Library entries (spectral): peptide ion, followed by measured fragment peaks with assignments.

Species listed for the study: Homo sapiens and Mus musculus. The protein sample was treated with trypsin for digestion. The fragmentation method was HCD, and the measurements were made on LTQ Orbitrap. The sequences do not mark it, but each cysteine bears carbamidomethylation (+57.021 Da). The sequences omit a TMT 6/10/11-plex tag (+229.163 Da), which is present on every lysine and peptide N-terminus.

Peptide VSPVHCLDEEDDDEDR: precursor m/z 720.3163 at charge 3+
m=110.071 h=91.85 <immonium H> | m=110.074 h=1.73 | m=112.087 h=2.59 <immonium R-NH3> | m=116.070 h=2.98 | m=133.043 h=9.80 <immonium C(cam)> |
m=155.093 h=8.55 | m=158.056 h=1.71 | m=158.092 h=6.57 <y1-NH3> | m=161.038 h=1.66 | m=166.061 h=2.21 |
m=169.133 h=1.77 | m=173.149 h=2.26 | m=175.119 h=41.80 <y1> | m=176.159 h=1.77 | m=178.345 h=5.99 |
m=178.352 h=8.66 | m=179.092 h=2.10 | m=188.159 h=2.02 | m=199.071 h=1.70 | m=199.107 h=5.35 |
m=207.087 h=3.34 | m=210.025 h=2.42 | m=217.081 h=3.06 <internal DE-CO> | m=227.066 h=1.70 <internal DE-H2O> | m=227.102 h=5.15 |
m=229.100 h=2.39 | m=229.118 h=1.80 <internal LD> | m=230.170 h=30.64 <intact tag> | m=231.061 h=2.97 <internal DD> | m=241.082 h=2.57 |
m=243.169 h=2.60 | m=245.077 h=8.09 <internal DE> | m=246.127 h=12.93 | m=248.180 h=4.15 | m=270.102 h=2.54 <internal HC-CO> |
m=273.119 h=5.41 <y2-NH3> | m=281.070 h=1.66 | m=290.146 h=16.96 <y2> | m=298.097 h=8.29 <internal HC> | m=298.139 h=1.91 |
m=301.244 h=8.79 <a1> | m=302.161 h=3.25 | m=317.202 h=2.02 | m=329.239 h=17.19 <b1> | m=342.093 h=2.24 <internal EDD-H2O> |
m=344.229 h=1.69 | m=346.088 h=2.12 <internal DDD> | m=353.234 h=2.34 | m=356.108 h=2.42 | m=360.103 h=3.19 <internal EDD> |
m=361.232 h=1.75 | m=375.229 h=13.61 <b5++> | m=376.275 h=6.44 | m=383.742 h=6.01 | m=384.151 h=2.44 |
m=388.276 h=3.28 <a2> | m=389.149 h=5.96 <internal CLD> | m=398.261 h=8.68 <b2-H2O> | m=401.178 h=3.34 <y3-H2O> | m=409.740 h=9.36 |
m=416.271 h=43.07 <b2> | m=419.188 h=23.56 <y3> | m=441.247 h=5.70 | m=451.324 h=9.26 | m=455.244 h=5.69 <b6++> |
m=457.119 h=3.04 | m=471.135 h=1.83 | m=475.130 h=1.84 <internal EDDD> | m=477.233 h=3.09 | m=483.313 h=6.51 |
m=485.329 h=2.10 <a3> | m=495.313 h=5.99 <b3-H2O> | m=513.324 h=7.67 <b3> | m=517.189 h=1.76 <y4-NH3> | m=526.207 h=3.81 <internal HCLD> |
m=534.215 h=19.62 <y4> | m=569.300 h=3.51 <b8++> | m=576.301 h=1.82 | m=583.395 h=2.12 | m=584.397 h=50.49 <a4> |
m=611.389 h=2.90 | m=612.392 h=100.00 <b4> | m=632.215 h=2.09 <y5-NH3> | m=649.241 h=18.02 <y5> | m=649.388 h=1.88 |
m=656.372 h=3.17 | m=705.344 h=2.73 | m=747.240 h=1.97 <y6-NH3> | m=749.451 h=8.99 <b5> | m=764.268 h=8.53 <y6> |
m=791.326 h=3.56 | m=875.300 h=2.70 <y7-H2O> | m=893.310 h=7.43 <y7> | m=1004.343 h=6.99 <y8-H2O> | m=1022.353 h=15.72 <y8> |
m=1120.356 h=1.90 <y9-NH3> | m=1137.380 h=15.28 <y9> | m=1250.462 h=9.62 <y10> | m=1393.472 h=2.48 <y11-NH3> | m=1410.493 h=8.15 <y11>
How sure: 99%

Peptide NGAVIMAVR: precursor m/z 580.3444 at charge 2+
m=110.071 h=3.37 | m=112.087 h=4.45 <immonium R-NH3> | m=115.086 h=2.79 | m=116.071 h=4.90 | m=136.076 h=5.17 |
m=142.097 h=3.86 | m=143.118 h=3.87 <internal AV-CO> | m=158.092 h=12.92 <y1-NH3> | m=171.113 h=3.15 <internal AV> | m=173.149 h=3.63 |
m=175.090 h=1.88 <internal MA-CO> | m=175.119 h=73.34 <y1> | m=176.159 h=3.08 | m=178.348 h=10.71 | m=186.153 h=2.88 |
m=188.159 h=5.56 | m=201.087 h=1.89 | m=203.085 h=4.06 <internal MA> | m=228.134 h=3.80 <internal GAV> | m=230.170 h=39.19 <intact tag> |
m=243.109 h=3.41 | m=245.131 h=2.07 <internal IM> | m=257.160 h=10.73 <y2-NH3> | m=260.114 h=2.16 | m=269.124 h=3.33 |
m=274.187 h=4.11 <y2> | m=278.113 h=2.38 | m=287.135 h=2.07 | m=292.690 h=2.33 | m=314.168 h=2.05 |
m=316.169 h=3.69 <internal IMA> | m=316.218 h=6.47 <a1> | m=328.198 h=5.87 <y3-NH3> | m=341.218 h=2.14 <internal GAVI> | m=342.177 h=2.92 |
m=342.715 h=5.55 | m=344.213 h=9.07 <b1> | m=345.224 h=4.81 <y3> | m=349.244 h=2.75 | m=358.172 h=2.19 |
m=376.276 h=4.43 | m=377.239 h=3.55 | m=389.157 h=2.07 | m=401.235 h=6.55 <b2> | m=408.236 h=3.02 |
m=415.236 h=2.21 <internal AVIM> | m=432.265 h=2.75 | m=444.277 h=6.59 <a3> | m=447.313 h=5.98 | m=459.238 h=4.63 <y4-NH3> |
m=472.271 h=29.63 <b3> | m=476.265 h=5.22 <y4> | m=491.282 h=11.82 | m=543.345 h=8.86 <a4> | m=544.292 h=4.01 |
m=545.349 h=7.88 | m=548.332 h=2.30 | m=549.330 h=2.37 | m=554.313 h=2.93 <b4-NH3> | m=571.340 h=100.00 <b4> |
m=571.832 h=11.55 <precursor-NH3++> | m=584.372 h=2.12 | m=589.348 h=7.92 <y5> | m=604.329 h=2.35 | m=626.349 h=7.06 |
m=644.418 h=10.36 | m=645.341 h=2.32 | m=654.344 h=16.66 | m=656.428 h=4.61 <a5> | m=667.397 h=2.42 <b5-NH3> |
m=684.423 h=64.68 <b5> | m=688.416 h=5.92 <y6> | m=757.390 h=3.00 | m=757.501 h=2.29 | m=759.453 h=3.97 <y7> |
m=773.397 h=5.18 | m=783.344 h=4.30 | m=785.385 h=10.81 | m=787.468 h=2.92 <a6> | m=811.465 h=2.35 |
m=815.463 h=39.85 <b6> | m=856.422 h=6.47 | m=858.505 h=2.64 <a7> | m=886.499 h=22.91 <b7> | m=912.511 h=1.99 |
m=913.489 h=3.62 | m=930.410 h=3.66 | m=930.517 h=19.12 | m=957.467 h=2.09 | m=983.548 h=6.51 |
m=984.421 h=1.95 | m=984.540 h=9.77 | m=986.557 h=4.67 | m=987.549 h=7.29 | m=1001.449 h=10.94 |
m=1001.554 h=39.42 | m=1002.553 h=57.57 | m=1004.460 h=9.74 | m=1004.564 h=27.07 | m=1005.562 h=31.34
How sure: 99%

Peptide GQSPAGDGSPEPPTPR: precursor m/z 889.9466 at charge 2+
m=112.087 h=2.35 <immonium R-NH3> | m=115.086 h=3.37 | m=140.082 h=2.60 | m=158.092 h=2.87 <y1-NH3> | m=167.117 h=1.97 <internal PP-CO> |
m=169.097 h=1.98 <internal PA> | m=171.112 h=2.95 <internal PT-CO> | m=173.149 h=2.37 | m=175.119 h=6.68 <y1> | m=178.348 h=7.05 |
m=181.096 h=1.80 <internal PT-H2O> | m=186.152 h=3.25 | m=188.159 h=3.15 | m=195.112 h=6.08 <internal PP> | m=199.107 h=5.76 <internal PT> |
m=209.091 h=1.87 <internal PE-H2O> | m=212.139 h=10.19 | m=213.123 h=1.96 | m=226.118 h=1.77 <internal PAG> | m=227.102 h=7.25 <internal PE> |
m=230.170 h=28.27 <intact tag> | m=252.134 h=5.61 | m=254.160 h=1.58 <y2-H2O> | m=255.145 h=22.86 <y2-NH3> | m=259.196 h=5.52 <a1> |
m=268.165 h=2.77 | m=272.171 h=15.92 <y2> | m=278.149 h=5.37 <internal PPT-H2O> | m=287.191 h=21.11 <b1> | m=296.160 h=18.88 <internal PPT> |
m=304.217 h=5.85 | m=314.170 h=1.73 | m=324.155 h=3.05 <internal PEP> | m=341.145 h=6.32 <internal PAGD> | m=349.186 h=2.12 |
m=352.197 h=6.67 | m=356.192 h=2.11 <y3-NH3> | m=366.213 h=3.97 | m=367.197 h=2.11 | m=387.255 h=20.61 <a2> |
m=409.219 h=3.77 | m=410.239 h=8.24 | m=411.223 h=6.32 | m=415.250 h=33.23 <b2> | m=426.245 h=2.25 |
m=428.177 h=2.12 | m=452.261 h=1.65 <y4-H2O> | m=453.245 h=3.29 <y4-NH3> | m=463.265 h=4.62 | m=467.187 h=3.34 |
m=470.271 h=3.99 <y4> | m=472.270 h=2.19 | m=474.287 h=26.17 <a3> | m=484.271 h=4.44 <b3-H2O> | m=485.198 h=3.27 <internal PAGDGS> |
m=502.282 h=29.66 <b3> | m=505.287 h=4.18 | m=506.271 h=7.67 | m=507.292 h=14.54 | m=523.298 h=23.56 |
m=525.301 h=2.02 | m=532.286 h=2.09 | m=537.334 h=1.79 | m=549.313 h=3.69 <y5-H2O> | m=550.297 h=29.10 <y5-NH3> |
m=567.323 h=100.00 <y5> | m=599.333 h=1.79 <b4> | m=642.376 h=6.57 <a5> | m=670.370 h=9.11 <b5> | m=683.297 h=1.58 |
m=711.292 h=2.98 | m=727.391 h=5.87 <b6> | m=744.418 h=1.82 | m=770.432 h=2.58 | m=793.418 h=8.62 <y7> |
m=842.418 h=25.68 <b7> | m=867.932 h=1.60 | m=880.451 h=1.84 <y8> | m=893.444 h=8.28 | m=899.440 h=8.76 <b8> |
m=907.462 h=1.74 | m=919.460 h=3.00 <y9-H2O> | m=937.471 h=39.45 <y9> | m=958.477 h=10.55 <a9> | m=968.461 h=6.61 <b9-H2O> |
m=986.472 h=17.71 <b9> | m=1083.525 h=2.10 <b10> | m=1109.519 h=4.74 <y11> | m=1180.558 h=3.44 <y12> | m=1184.571 h=11.21 <a11> |
m=1212.566 h=12.67 <b11> | m=1233.582 h=2.63 | m=1277.608 h=11.68 <y13> | m=1364.639 h=4.29 <y14> | m=1549.719 h=2.43 |
m=1603.725 h=1.75 | m=1606.740 h=1.88 | m=1620.754 h=3.42 | m=1621.755 h=4.43 | m=1623.764 h=5.07
How sure: 99%

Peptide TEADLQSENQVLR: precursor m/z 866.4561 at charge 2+
m=110.071 h=6.43 | m=112.087 h=5.35 <immonium R-NH3> | m=115.087 h=3.71 | m=116.071 h=5.80 | m=120.081 h=10.89 |
m=132.077 h=4.91 | m=156.113 h=5.89 | m=157.108 h=3.64 <y1-H2O> | m=158.092 h=20.45 <y1-NH3> | m=173.149 h=8.77 |
m=175.119 h=93.59 <y1> | m=175.156 h=5.13 | m=176.160 h=7.92 | m=176.166 h=3.71 | m=178.349 h=13.58 |
m=185.165 h=3.64 | m=186.153 h=8.17 | m=188.160 h=11.35 | m=198.087 h=6.51 | m=199.071 h=5.07 <internal SE-H2O> |
m=215.102 h=6.59 | m=217.082 h=8.29 <internal SE> | m=221.128 h=4.39 | m=226.082 h=13.68 | m=230.170 h=74.29 <intact tag> |
m=235.107 h=6.58 | m=242.150 h=6.95 <internal LQ> | m=243.109 h=19.73 <internal NQ> | m=248.181 h=4.22 | m=249.123 h=7.16 |
m=259.140 h=18.78 | m=263.103 h=4.23 | m=271.176 h=12.02 <y2-NH3> | m=276.167 h=5.29 | m=287.192 h=6.92 |
m=288.203 h=10.31 <y2> | m=298.103 h=4.41 <internal EAD-H2O> | m=302.117 h=5.49 | m=303.223 h=14.59 <a1> | m=312.101 h=13.76 |
m=316.114 h=5.43 <internal EAD> | m=325.151 h=3.73 | m=330.112 h=17.39 | m=331.125 h=4.54 <internal SEN> | m=331.218 h=21.11 <b1> |
m=337.114 h=3.53 | m=342.177 h=6.76 <internal NQV> | m=348.151 h=4.11 | m=354.141 h=4.02 | m=364.150 h=4.13 |
m=376.276 h=6.15 | m=387.271 h=6.20 <y3> | m=399.133 h=4.68 | m=406.209 h=8.63 | m=423.235 h=57.08 |
m=432.266 h=13.58 <a2> | m=442.157 h=4.72 | m=445.139 h=29.81 | m=459.183 h=9.32 <internal QSEN> | m=460.261 h=27.44 <b2> |
m=479.250 h=3.76 | m=503.303 h=4.68 <a3> | m=515.330 h=5.65 <y4> | m=521.236 h=4.04 | m=531.299 h=12.85 <b3> |
m=570.216 h=4.88 | m=574.341 h=5.47 | m=612.346 h=7.78 <y5-NH3> | m=629.373 h=19.83 <y5> | m=646.326 h=100.00 <b4> |
m=731.415 h=3.96 <a5> | m=758.417 h=5.46 <y6> | m=759.411 h=30.07 <b5> | m=776.436 h=5.64 | m=823.340 h=3.56 |
m=845.448 h=8.25 <y7> | m=849.355 h=5.51 | m=859.473 h=5.30 <a6> | m=887.469 h=24.12 <b6> | m=956.488 h=8.08 <b7-H2O> |
m=973.507 h=5.08 <y8> | m=974.505 h=12.29 <b7> | m=1069.576 h=3.56 | m=1086.590 h=25.78 <y9> | m=1087.593 h=50.03 |
m=1103.543 h=4.52 <b8> | m=1104.546 h=8.10 | m=1202.619 h=9.13 | m=1217.586 h=4.60 <b9> | m=1218.587 h=8.76 |
m=1272.652 h=4.54 <y11> | m=1273.655 h=14.71 | m=1346.647 h=4.28 | m=1402.698 h=10.06 | m=1503.745 h=9.08 |
m=1557.760 h=8.03 | m=1560.768 h=6.24 | m=1574.781 h=19.63 | m=1575.782 h=21.29 | m=1577.791 h=12.56
How sure: 99%